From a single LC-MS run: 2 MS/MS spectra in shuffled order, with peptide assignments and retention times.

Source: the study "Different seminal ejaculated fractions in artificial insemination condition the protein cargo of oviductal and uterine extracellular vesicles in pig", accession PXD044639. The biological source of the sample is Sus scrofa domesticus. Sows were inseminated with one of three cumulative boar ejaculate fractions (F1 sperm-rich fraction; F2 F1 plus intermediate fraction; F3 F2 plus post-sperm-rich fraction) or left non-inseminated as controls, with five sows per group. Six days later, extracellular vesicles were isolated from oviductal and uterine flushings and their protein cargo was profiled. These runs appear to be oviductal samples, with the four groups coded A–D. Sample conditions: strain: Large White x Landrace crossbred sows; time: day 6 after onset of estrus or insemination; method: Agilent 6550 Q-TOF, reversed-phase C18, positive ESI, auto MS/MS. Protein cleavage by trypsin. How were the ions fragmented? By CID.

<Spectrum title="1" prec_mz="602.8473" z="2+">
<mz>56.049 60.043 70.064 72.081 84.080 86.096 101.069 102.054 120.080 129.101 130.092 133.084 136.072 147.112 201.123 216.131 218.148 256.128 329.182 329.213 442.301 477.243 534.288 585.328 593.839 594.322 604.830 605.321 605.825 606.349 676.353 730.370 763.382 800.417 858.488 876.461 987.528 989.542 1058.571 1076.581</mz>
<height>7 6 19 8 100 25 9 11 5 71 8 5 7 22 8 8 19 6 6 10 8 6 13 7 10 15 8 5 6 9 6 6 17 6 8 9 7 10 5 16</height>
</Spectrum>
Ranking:
1. KSLLSSLEEAK | near certain, 99%
Peak identities: 84.080 Imm-K-NH3 | 129.101 y1-H2O | 86.096 Imm-L/I | 147.112 y1 | 218.148 y2 | 763.382 y7 | 1076.581 y10 | 594.322 precursor-NH3++ | 102.054 Imm-E | 593.839 precursor-H2O++ | 329.213 b3 | 989.542 y9 | 876.461 y8 | 216.131 b2 | 442.301 b4 | 201.123 y2-NH3 | 858.488 b8 | 987.528 b9 | 329.182 y3-H2O | 676.353 y6 | 60.043 Imm-S | 1058.571 b10
tR = 13.7 min

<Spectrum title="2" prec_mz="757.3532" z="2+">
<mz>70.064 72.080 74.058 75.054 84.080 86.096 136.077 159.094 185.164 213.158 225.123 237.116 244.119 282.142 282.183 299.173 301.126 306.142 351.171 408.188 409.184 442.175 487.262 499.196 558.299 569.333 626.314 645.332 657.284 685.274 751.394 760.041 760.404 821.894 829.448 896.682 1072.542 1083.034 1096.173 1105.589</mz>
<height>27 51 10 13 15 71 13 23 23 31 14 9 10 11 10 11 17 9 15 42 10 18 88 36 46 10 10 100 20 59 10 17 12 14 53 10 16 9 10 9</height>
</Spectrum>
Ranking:
1. (-17.03)-QLGC(+57.02)GWAISAPGSAR | near certain, 99%
Peak identities: 645.332 y7 | 487.262 y5 | 86.096 Imm-L/I | 685.274 b6 | 829.448 y9 | 558.299 y6 | 499.196 b5 | 70.064 Imm-P | 159.094 Imm-W | 657.284 a6 | 442.175 b4 | 1072.542 y11 | 225.123 b2 | 282.142 b3
tR = 18.4 min